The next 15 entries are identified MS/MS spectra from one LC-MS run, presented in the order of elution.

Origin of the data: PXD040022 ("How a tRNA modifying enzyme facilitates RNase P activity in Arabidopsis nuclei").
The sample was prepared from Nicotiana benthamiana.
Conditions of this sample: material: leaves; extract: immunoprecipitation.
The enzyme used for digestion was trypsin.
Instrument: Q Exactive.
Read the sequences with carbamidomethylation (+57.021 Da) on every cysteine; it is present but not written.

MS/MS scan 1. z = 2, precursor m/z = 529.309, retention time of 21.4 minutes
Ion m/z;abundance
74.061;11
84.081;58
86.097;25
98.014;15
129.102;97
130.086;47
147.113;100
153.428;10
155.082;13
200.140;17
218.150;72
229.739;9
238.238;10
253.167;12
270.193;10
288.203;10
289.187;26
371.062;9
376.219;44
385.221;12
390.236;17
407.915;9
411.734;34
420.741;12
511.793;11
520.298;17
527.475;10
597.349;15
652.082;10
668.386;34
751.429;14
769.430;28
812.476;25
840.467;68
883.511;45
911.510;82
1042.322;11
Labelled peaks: y1 +K at 147.113, y2 +A at 218.150, y3 +A at 289.187, y4 +T at 390.236, b2 +LR at 270.193, b6 at 597.349, b7 +A at 668.386, b8 +T at 769.430, b8^2 at 385.221, b9 +A at 840.467, b9^2 at 420.741, b10 +A at 911.510, y1-H2O at 129.102, y1-NH3 at 130.086, y2-H2O at 200.140, b2-NH3 at 253.167, b8-H2O at 751.429, b8-H2O^2 at 376.219, b9-H2O^2 at 411.734, a9 at 812.476, a10 at 883.511, imm T at 74.061, imm K-NH3 at 84.081, imm L/I at 86.097
Candidates:
#1 LRGQAAATAAK - confident
Mods: none
Molecular formula: C44H80N16O14
Backbone bonds with an ion: 6 of 10
Measured neutral mass: 1056.603 Da

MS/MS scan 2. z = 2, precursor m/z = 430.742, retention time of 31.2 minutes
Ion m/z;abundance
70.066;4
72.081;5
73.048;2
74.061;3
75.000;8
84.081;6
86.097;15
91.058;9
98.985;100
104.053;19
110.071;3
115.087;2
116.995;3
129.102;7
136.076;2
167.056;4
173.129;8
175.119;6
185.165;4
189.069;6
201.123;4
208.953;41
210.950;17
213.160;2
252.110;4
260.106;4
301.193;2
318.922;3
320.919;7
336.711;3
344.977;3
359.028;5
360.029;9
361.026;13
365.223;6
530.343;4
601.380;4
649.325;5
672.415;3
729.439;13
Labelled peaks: y1 +R at 175.119, y4 +NLK at 530.343, y5 +A at 601.380, y5^2 at 301.193, y6 +A at 672.415, y6^2 at 336.711, y7 +G at 729.439, y7^2 at 365.223, b2 +MG at 189.069, b3 +A at 260.106, imm K-NH3 at 84.081, imm L/I at 86.097, imm M at 104.053
Candidates:
#1 MGAANLKR - confident
Mods: none
Molecular formula: C35H65N13O10S
Backbone bonds with an ion: 5 of 7
Source protein: Aspartyl protease family protein 2-like (LOC107772515, A0A1S3Y5H2)
Measured neutral mass: 859.469 Da

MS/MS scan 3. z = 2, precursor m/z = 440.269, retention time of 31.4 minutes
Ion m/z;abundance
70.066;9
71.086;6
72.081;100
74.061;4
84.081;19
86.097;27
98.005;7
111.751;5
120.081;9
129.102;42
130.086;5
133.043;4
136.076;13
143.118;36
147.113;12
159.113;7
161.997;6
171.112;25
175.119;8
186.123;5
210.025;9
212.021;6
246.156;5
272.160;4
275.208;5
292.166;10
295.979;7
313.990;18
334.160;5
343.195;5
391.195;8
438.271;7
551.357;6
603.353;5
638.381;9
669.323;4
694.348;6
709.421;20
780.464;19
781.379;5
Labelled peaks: y1 +K at 147.113, y2 +K at 275.208, y3 +Y at 438.271, y4 +I at 551.357, y5 +S at 638.381, y6 +A at 709.421, y7 +A at 780.464, b2 +VA at 171.112, y1-H2O at 129.102, y1-NH3 at 130.086, a2 at 143.118, int(ASI) at 272.160, int(YK) at 292.166, int(AASI) at 343.195, imm V at 72.081, imm K-NH3 at 84.081, imm L/I at 86.097, imm Y at 136.076
Candidates:
#1 VAASIYKK - confident
Mods: none
Molecular formula: C41H70N10O11
Backbone bonds with an ion: 7 of 7
Measured neutral mass: 878.523 Da

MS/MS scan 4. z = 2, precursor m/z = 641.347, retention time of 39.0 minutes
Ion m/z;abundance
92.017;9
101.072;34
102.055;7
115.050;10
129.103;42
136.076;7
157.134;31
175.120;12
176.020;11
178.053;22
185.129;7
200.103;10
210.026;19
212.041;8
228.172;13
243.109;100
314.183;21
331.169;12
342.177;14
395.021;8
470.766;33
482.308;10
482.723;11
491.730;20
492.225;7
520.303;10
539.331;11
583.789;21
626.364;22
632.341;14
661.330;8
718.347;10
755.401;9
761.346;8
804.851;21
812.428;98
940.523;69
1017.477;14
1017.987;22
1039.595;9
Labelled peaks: y1 +R at 175.120, y4 +PPI at 482.308, y5 +G at 539.331, y6 +S at 626.364, y7 +E at 755.401, y8 +G at 812.428, y9 +K at 940.523, y9^2 at 470.766, y10 +V at 1039.595, y10^2 at 520.303, b2 +GG at 115.050, b3 +Q at 243.109, b4 +V at 342.177, a4 at 314.183, parent-H2O^2 at 632.341, int(VK) at 228.172, imm Q at 101.072, imm E at 102.055
Candidates:
#1 GGQVKGESGPPIR - confident
Mods: none
Molecular formula: C54H92N18O18
Backbone bonds with an ion: 9 of 12
Measured neutral mass: 1280.679 Da

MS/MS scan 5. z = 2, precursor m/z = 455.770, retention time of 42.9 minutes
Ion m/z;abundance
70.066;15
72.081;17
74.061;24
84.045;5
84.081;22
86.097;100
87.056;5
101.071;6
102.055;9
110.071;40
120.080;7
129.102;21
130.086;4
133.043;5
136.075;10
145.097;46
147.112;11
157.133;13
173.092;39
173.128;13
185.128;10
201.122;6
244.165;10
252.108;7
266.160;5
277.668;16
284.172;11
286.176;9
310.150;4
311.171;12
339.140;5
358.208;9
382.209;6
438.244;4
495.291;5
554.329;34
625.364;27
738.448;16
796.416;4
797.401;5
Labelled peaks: y1 +K at 147.112, y2 +P at 244.165, y3 +N at 358.208, y5 +PV at 554.329, y5^2 at 277.668, y6 +A at 625.364, y7 +I at 738.448, b2 +TA at 173.092, b3 +I at 286.176, y1-H2O at 129.102, y1-NH3 at 130.086, a1 at 74.061, a2 at 145.097, int(AI-CO) at 157.133, int(AI) at 185.128, int(PVN) at 311.171, int(APVN) at 382.209, imm P at 70.066, imm V at 72.081, imm K-NH3 at 84.081, imm L/I at 86.097, imm N at 87.056
Candidates:
#1 TAIAPVNPK - confident
Mods: none
Molecular formula: C41H71N11O12
Backbone bonds with an ion: 6 of 8
Measured neutral mass: 909.525 Da

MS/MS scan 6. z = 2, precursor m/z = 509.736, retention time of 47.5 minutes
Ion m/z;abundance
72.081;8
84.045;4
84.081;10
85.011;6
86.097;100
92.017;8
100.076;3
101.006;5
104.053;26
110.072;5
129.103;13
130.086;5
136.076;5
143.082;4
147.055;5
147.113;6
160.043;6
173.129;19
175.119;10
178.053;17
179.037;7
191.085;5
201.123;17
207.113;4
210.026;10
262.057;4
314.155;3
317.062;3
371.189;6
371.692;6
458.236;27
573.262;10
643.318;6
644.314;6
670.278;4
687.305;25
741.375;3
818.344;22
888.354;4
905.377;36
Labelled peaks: y1 +R at 175.119, y4 +GPE at 458.236, y5 +D at 573.262, y6 +N at 687.305, y7 +M at 818.344, y8 +S at 905.377, b2 +IS at 201.123, y6-NH3 at 670.278, y8-NH3 at 888.354, b3-H2O at 314.155, a2 at 173.129, imm E-H2O at 84.045, imm L/I at 86.097, imm M at 104.053
Candidates:
#1 ISMNDGPER - confident
Mods: none
Molecular formula: C40H67N13O16S
Backbone bonds with an ion: 6 of 8
Measured neutral mass: 1017.457 Da

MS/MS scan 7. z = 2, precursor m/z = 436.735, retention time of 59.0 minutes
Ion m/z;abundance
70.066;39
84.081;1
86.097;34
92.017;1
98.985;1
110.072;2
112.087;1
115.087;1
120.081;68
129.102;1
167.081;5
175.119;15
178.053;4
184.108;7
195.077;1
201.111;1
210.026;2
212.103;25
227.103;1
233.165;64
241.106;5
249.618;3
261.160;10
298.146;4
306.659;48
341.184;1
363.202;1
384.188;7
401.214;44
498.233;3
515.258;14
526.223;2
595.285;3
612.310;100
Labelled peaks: y1 +R at 175.119, y3 +PE at 401.214, y4 +N at 515.258, y5 +P at 612.310, y5^2 at 306.659, y6^2 +L at 363.202, b2 +FL at 261.160, y3-NH3 at 384.188, y4-NH3 at 498.233, y4-NH3^2 at 249.618, y5-NH3 at 595.285, y5-NH3^2 at 298.146, a2 at 233.165, int(PN-CO) at 184.108, int(PN) at 212.103, int(PE) at 227.103, imm P at 70.066, imm L/I at 86.097, imm R-NH3 at 112.087, imm F at 120.081
Candidates:
#1 FLPNPER - confident
Mods: none
Molecular formula: C40H61N11O11
Backbone bonds with an ion: 5 of 6
Measured neutral mass: 871.455 Da

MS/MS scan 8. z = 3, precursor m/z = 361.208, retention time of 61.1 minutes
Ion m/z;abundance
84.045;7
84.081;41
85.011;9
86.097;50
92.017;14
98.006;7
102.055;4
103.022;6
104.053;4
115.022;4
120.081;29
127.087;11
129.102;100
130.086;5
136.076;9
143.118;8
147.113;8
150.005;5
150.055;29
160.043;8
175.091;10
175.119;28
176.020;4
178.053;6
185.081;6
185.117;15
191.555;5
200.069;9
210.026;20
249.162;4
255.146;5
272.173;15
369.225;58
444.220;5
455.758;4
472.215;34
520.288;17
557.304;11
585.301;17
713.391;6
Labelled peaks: y1 +R at 175.119, y2 +P at 272.173, y3 +P at 369.225, y3^2 at 185.117, y4^2 +K at 249.162, b4 at 472.215, b5 +L at 585.301, b6 +K at 713.391, y2-NH3 at 255.146, a4 at 444.220, a5 at 557.304, imm E-H2O at 84.045, imm K-NH3 at 84.081, imm L/I at 86.097, imm E at 102.055
Candidates:
#1 GREELKPPR - confident
Mods: none
Molecular formula: C46H80N16O14
Backbone bonds with an ion: 5 of 8
Measured neutral mass: 1080.602 Da

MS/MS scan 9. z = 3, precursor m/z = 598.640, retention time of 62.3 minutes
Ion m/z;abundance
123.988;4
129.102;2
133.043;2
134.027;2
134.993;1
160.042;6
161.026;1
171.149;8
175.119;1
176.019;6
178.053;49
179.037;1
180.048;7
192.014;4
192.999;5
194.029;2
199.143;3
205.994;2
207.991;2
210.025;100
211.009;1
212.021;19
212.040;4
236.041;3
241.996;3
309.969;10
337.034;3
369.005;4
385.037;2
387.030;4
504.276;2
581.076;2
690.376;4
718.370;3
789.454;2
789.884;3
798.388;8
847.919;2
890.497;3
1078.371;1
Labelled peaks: y1 +R at 175.119, y4 +EVT at 504.276, y6 +SV at 690.376, y8 +TV at 890.497, y13^2 at 718.370, y14^2 +C at 798.388, y15^2 +V at 847.919, b2 +VV at 199.143, a2 at 171.149, imm C(cam) at 133.043
Candidates:
#1 VVCSTNDKTVSVEVTR - probable
Mods: only the fixed ones
Molecular formula: C73H128N22O28S
Backbone bonds with an ion: 7 of 15
Measured neutral mass: 1792.898 Da

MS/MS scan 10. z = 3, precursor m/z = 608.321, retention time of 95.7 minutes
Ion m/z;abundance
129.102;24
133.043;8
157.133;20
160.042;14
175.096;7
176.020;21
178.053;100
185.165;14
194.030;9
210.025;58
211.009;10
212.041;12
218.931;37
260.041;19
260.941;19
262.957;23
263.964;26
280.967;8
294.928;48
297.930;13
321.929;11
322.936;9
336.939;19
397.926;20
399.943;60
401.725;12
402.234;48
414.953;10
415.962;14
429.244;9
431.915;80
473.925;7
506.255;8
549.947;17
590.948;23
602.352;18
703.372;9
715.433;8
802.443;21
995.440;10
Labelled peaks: y4 at 402.234, y6 +TV at 602.352, y7 +I at 715.433, b9 at 995.440, y1-H2O at 129.102, a2 at 157.133, imm C(cam) at 133.043
Candidates:
#1 ALCADHNVNLITVPSAK - probable
Mods: only the fixed ones
Molecular formula: C78H131N23O25S
Backbone bonds with an ion: 4 of 16
Measured neutral mass: 1821.941 Da

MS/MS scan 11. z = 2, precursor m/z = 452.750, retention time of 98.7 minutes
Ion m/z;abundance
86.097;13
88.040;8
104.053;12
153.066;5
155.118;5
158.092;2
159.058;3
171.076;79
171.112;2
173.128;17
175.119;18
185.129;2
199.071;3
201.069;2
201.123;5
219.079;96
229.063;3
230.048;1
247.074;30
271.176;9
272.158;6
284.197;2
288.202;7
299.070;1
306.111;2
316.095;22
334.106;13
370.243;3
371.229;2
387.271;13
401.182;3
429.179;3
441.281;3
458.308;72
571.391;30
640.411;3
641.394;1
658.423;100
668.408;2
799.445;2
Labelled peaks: y1 +R at 175.119, y2 +L at 288.202, y3 +V at 387.271, y4 +A at 458.308, y5 +I at 571.391, y6 +S at 658.423, b2 +DM at 247.074, b3 +S at 334.106, y1-NH3 at 158.092, y2-NH3 at 271.176, y3-NH3 at 370.243, y4-NH3 at 441.281, y6-H2O at 640.411, y6-NH3 at 641.394, b2-H2O at 229.063, b3-H2O at 316.095, b4-H2O at 429.179, a1 at 88.040, a2 at 219.079, a3 at 306.111, int(AV) at 171.112, int(SI-CO) at 173.128, int(IA) at 185.129, int(SI) at 201.123, int(SIA) at 272.158, int(IAV) at 284.197, int(SIAV) at 371.229, imm L/I at 86.097, imm M at 104.053
Candidates:
#1 DMSIAVLR - confident
Mods: none
Molecular formula: C38H69N11O12S
Backbone bonds with an ion: 6 of 7
Measured neutral mass: 903.485 Da

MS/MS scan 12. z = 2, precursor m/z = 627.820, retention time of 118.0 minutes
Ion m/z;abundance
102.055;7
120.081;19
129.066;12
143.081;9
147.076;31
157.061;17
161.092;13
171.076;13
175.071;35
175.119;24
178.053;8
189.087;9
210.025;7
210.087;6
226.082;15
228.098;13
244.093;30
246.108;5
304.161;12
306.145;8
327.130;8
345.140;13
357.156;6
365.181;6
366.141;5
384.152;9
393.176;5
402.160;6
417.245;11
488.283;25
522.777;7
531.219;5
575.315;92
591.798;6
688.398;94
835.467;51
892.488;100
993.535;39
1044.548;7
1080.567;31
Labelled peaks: y1 +R at 175.119, y2 +E at 304.161, y3 +I at 417.245, y4 +A at 488.283, y5 +S at 575.315, y6 +L at 688.398, y7 +F at 835.467, y8 +G at 892.488, y9 +T at 993.535, y10 +S at 1080.567, b2 +SS at 175.071, b2-H2O at 157.061, b3-H2O at 244.093, b4-H2O at 345.140, b5-H2O at 402.160, a2 at 147.076, int(ST-CO) at 161.092, int(ST-H2O) at 171.076, int(ST) at 189.087, int(STG-H2O) at 228.098, int(STG) at 246.108, int(TGF) at 306.145, int(STGF) at 393.176, imm E at 102.055, imm F at 120.081
Candidates:
#1 SSSTGFLSAIER - confident
Mods: none
Molecular formula: C53H87N15O20
Backbone bonds with an ion: 10 of 11
Measured neutral mass: 1253.625 Da

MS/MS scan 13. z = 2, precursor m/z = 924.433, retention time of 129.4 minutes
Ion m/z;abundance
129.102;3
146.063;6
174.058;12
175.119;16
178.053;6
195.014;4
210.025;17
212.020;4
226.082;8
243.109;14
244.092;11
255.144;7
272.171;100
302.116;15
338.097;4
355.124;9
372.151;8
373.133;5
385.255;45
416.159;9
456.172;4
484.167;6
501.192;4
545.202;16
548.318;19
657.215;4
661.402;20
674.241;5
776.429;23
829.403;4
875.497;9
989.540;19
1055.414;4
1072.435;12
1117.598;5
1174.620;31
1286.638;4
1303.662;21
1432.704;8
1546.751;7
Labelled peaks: y1 +R at 175.119, y2 +P at 272.171, y3 +I at 385.255, y4 +Y at 548.318, y5 +L at 661.402, y6 +D at 776.429, y7 +V at 875.497, y8 +N at 989.540, y9 +Q at 1117.598, y10 +G at 1174.620, y11 +E at 1303.662, y12 +E at 1432.704, y13 +N at 1546.751, b1 +(ac)-M at 174.058, b2 +Q at 302.116, b3 +N at 416.159, b4 +E at 545.202, b5 +E at 674.241, b9 at 1072.435, y2-NH3 at 255.144, y11-NH3 at 1286.638, b5-NH3 at 657.215, b9-NH3 at 1055.414, a1 at 146.063, int(NE-H2O) at 226.082, int(QN) at 243.109, int(NE) at 244.092, int(NEE-H2O) at 355.124, int(QNE) at 372.151, int(NEE) at 373.133, int(QNEE) at 501.192
Candidates:
#1 (ac)-MQNEEGQNVDLYIPR - confident
Mods: acetylation on the N-terminus
Molecular formula: C78H122N22O28S
Backbone bonds with an ion: 14 of 14
Measured neutral mass: 1846.851 Da

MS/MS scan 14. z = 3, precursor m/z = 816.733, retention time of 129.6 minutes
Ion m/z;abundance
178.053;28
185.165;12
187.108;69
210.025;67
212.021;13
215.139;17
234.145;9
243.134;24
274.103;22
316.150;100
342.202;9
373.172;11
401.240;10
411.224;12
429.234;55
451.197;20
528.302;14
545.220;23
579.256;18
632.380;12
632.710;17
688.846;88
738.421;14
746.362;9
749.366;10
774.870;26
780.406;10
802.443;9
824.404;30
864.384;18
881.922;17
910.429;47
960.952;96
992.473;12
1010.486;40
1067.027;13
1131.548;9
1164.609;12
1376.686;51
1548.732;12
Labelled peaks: y2 +SK at 234.145, y4 +GC at 451.197, y5 +Q at 579.256, y7 +AV at 749.366, y8 +D at 864.384, y13 at 1376.686, y13^2 at 688.846, y14^2 +D at 746.362, y15 +G at 1548.732, y15^2 at 774.870, y16^2 +V at 824.404, y17^2 +D at 881.922, y18^2 +G at 910.429, y19^2 +T at 960.952, y20^2 +V at 1010.486, y21^2 +L at 1067.027, y22^2 +E at 1131.548, b2 +SV at 187.108, b3 +E at 316.150, b4 +L at 429.234, b5 +V at 528.302, b4-H2O at 411.224, a4 at 401.240, int(EL-CO) at 215.139, int(EL) at 243.134, int(TGD) at 274.103, int(VEL) at 342.202, int(VTGD) at 373.172
Candidates:
#1 SVELVTGDVGDPSSLKDAVQGCSK - confident
Mods: only the fixed ones
Molecular formula: C101H170N28O40S
Backbone bonds with an ion: 15 of 23
Measured neutral mass: 2447.177 Da

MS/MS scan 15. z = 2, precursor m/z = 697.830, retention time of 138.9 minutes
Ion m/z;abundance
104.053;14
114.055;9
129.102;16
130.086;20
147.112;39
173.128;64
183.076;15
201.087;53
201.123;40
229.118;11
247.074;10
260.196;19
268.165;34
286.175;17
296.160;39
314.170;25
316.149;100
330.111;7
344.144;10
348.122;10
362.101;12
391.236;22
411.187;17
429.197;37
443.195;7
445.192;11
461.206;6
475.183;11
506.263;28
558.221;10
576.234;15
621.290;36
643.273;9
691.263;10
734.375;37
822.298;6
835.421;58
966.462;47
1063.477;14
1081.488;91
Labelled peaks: y1 +K at 147.112, y2 +I at 260.196, y3 +M at 391.236, y4 +D at 506.263, y5 +D at 621.290, y6 +L at 734.375, y7 +T at 835.421, y8 +M at 966.462, y9 +D at 1081.488, b1 +(ac)-A at 114.055, b2 +S at 201.087, b3 +L at 314.170, b4 +D at 429.197, y1-H2O at 129.102, y1-NH3 at 130.086, y9-H2O at 1063.477, b2-H2O at 183.076, b3-H2O at 296.160, b4-H2O at 411.187, b6-H2O at 643.273, a3 at 286.175, int(SL-CO) at 173.128, int(SL) at 201.123, int(LD) at 229.118, int(DM) at 247.074, int(SLD) at 316.149, int(DMT-H2O) at 330.111, int(LDD) at 344.144, int(DMT) at 348.122, int(DDM) at 362.101, int(TLDD) at 445.192, int(LDMT) at 461.206, int(LDDM) at 475.183, imm M at 104.053
Candidates:
#1 (ac)-ASLDMTLDDMIK - confident
Mods: acetylation on the N-terminus
Molecular formula: C58H99N13O22S2
Backbone bonds with an ion: 11 of 11
Measured neutral mass: 1393.645 Da